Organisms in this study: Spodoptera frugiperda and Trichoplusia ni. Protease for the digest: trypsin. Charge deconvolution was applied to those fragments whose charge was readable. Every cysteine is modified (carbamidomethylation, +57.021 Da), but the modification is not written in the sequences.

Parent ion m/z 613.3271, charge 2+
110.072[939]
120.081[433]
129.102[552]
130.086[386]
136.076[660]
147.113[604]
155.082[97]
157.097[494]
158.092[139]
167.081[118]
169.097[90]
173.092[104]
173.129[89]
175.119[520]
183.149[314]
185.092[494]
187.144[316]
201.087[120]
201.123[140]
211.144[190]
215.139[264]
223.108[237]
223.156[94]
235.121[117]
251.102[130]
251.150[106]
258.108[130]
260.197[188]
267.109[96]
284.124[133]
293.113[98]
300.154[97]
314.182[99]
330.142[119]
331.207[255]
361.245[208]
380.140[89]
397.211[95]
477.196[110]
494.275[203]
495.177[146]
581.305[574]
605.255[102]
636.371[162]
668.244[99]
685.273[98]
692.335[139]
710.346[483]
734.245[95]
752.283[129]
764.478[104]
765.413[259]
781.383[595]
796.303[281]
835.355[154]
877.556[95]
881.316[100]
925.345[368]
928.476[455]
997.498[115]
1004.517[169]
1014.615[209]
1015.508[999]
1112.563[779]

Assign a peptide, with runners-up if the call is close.
IPSYEQFTIK
Chance of being right: 99%

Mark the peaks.
y8+ 1015.51 | y9+ 1112.56 | Imm-Y 136.08 | y1+ 147.11 | y1-H2O+ 129.10 | y7+ 928.48 | Imm-F 120.08 | y1-NH3+ 130.09 | a2+ 183.15 | y6+ 765.41 | y3+ 361.25 | b2+ 211.14 | y2+ 260.20 | y5+ 636.37 | y8-H2O+ 997.50 | PSYE internal 477.20 | PSYEQ internal 605.26

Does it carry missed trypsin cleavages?
None present.